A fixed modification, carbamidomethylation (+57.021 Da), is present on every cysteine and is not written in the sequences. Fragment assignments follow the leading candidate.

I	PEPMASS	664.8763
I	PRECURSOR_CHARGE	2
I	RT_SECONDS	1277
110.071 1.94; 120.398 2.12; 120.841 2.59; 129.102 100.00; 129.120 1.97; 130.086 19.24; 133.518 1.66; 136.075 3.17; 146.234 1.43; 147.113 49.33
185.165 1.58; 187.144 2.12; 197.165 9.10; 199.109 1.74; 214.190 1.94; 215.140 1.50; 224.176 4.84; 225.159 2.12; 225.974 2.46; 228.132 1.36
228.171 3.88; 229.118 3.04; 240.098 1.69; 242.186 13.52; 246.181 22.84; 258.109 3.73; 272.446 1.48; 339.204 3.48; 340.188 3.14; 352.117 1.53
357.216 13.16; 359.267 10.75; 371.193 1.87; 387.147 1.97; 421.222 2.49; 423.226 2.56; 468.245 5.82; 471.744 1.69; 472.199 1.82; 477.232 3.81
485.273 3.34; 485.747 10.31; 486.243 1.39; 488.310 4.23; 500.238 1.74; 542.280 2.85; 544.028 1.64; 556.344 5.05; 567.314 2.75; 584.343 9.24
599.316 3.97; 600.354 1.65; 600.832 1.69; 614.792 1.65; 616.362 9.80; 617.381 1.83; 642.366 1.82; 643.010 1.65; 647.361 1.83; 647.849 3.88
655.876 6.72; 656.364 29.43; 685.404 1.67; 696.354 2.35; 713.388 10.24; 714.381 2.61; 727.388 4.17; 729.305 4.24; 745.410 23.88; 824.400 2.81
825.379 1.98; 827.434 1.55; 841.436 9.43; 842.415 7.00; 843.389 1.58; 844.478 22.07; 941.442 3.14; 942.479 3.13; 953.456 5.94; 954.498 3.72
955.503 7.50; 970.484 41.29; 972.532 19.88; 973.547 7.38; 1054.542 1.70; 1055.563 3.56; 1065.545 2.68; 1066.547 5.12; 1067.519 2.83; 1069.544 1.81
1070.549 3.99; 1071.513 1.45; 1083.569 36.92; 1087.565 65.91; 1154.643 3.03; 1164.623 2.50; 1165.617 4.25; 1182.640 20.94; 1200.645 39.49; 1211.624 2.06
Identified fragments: y1 at 147.11; y2 at 246.18; y3 at 359.27; y4 at 488.31; y5 at 616.36; y6 at 745.41; y7 at 844.48; y8 at 972.53; y9 at 1087.57; y10 at 1200.65; y10++ at 600.83; b2 at 242.19; b3 at 357.22; b4 at 485.27; b5 at 584.34; b6 at 713.39; b7 at 841.44; b7++ at 421.22; b8 at 970.48; b8++ at 485.75; b9 at 1083.57; b9++ at 542.28; b10 at 1182.64; y1-H2O at 129.10; y1-NH3 at 130.09; y2-H2O at 228.17; y6-H2O at 727.39; y8-NH3 at 955.50; y9-H2O at 1069.54; y9-NH3 at 1070.55; b2-H2O at 224.18; b2-NH3 at 225.16; b3-H2O at 339.20; b3-NH3 at 340.19; b4-NH3 at 468.25; b5-NH3 at 567.31; b6-NH3 at 696.35; b8-NH3 at 953.46; b8-NH3++ at 477.23; b9-H2O at 1065.55; b9-NH3 at 1066.55; b10-H2O at 1164.62; b10-NH3 at 1165.62; a2 at 214.19; a5 at 556.34; a10 at 1154.64; p-H2O++ at 655.88; p-NH3++ at 656.36; LD internal at 229.12; EQ-H2O internal at 240.10; EQ internal at 258.11; QEL internal at 371.19; EQEL internal at 500.24
Match: KLDQVEQELVK 0.99
Molecular formula: C58H101N15O20; Explained intensity: 85%; Bond coverage: 10 of 10; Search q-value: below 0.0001; Neutral mass: 1327.738 Da

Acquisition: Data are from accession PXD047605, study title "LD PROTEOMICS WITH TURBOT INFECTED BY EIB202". Derived from Scophthalmus maximus. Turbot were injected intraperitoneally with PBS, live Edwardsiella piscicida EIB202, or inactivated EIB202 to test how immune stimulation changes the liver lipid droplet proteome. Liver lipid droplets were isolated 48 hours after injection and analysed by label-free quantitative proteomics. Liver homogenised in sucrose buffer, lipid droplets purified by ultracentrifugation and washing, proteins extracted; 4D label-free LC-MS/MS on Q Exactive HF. Sample details: material: liver lipid droplets; time: 48 hours post-injection; treatment: PBS injection (control). For digestion, trypsin was used. Instrument and fragmentation method: Q Exactive HF, HCD.